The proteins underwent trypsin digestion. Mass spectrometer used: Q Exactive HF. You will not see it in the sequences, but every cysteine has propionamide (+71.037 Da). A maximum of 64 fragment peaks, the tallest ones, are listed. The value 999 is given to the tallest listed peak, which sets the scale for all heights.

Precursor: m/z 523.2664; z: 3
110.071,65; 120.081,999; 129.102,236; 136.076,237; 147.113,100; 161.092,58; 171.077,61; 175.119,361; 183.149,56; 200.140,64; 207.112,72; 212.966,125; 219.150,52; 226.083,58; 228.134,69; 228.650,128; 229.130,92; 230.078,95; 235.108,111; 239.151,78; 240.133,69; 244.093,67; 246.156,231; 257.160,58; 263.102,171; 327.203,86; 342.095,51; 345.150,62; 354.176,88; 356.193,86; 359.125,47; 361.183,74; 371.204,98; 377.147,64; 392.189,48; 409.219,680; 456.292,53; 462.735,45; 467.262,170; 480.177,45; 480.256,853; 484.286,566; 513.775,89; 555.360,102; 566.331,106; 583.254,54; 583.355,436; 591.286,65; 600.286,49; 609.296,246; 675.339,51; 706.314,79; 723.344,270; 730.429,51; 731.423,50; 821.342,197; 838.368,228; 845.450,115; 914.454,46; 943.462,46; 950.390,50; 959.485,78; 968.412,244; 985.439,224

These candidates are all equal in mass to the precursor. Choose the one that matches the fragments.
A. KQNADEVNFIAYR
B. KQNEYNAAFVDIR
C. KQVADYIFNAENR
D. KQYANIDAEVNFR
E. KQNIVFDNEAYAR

The answer is E. Matched b and y ions stand at 4 for A, 3 for B, 2 for C, 2 for D and 15 for E.

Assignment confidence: almost certain
Ion assignments: b2-H2O++ = 120.081 | immonium Y = 136.076 | y1 = 175.119 | int. NI-CO = 200.140 | int. AY-CO = 207.112 | int. NE-H2O = 226.083 | int. NI = 228.134 | y2-NH3 = 229.130 | int. DN = 230.078 | int. AY = 235.108 | b2-H2O = 239.151 | b2-NH3 = 240.133 | int. NE = 244.093 | y2 = 246.156 | b2 = 257.160 | int. FD = 263.102 | int. NIV = 327.203 | b3-NH3 = 354.176 | int. QNI = 356.193 | b3 = 371.204 | int. FDN = 377.147 | y3-NH3 = 392.189 | y3 = 409.219 | a4 = 456.292 | b4-NH3 = 467.262 | y4 = 480.256 | b4 = 484.286 | a5 = 555.360 | b5-NH3 = 566.331 | b5 = 583.355 | y5-H2O = 591.286 | y5 = 609.296 | y6-NH3 = 706.314 | y6 = 723.344 | b6 = 730.429 | y7-NH3 = 821.342 | y7 = 838.368 | b7 = 845.450 | b8 = 959.485 | y8-NH3 = 968.412 | y8 = 985.439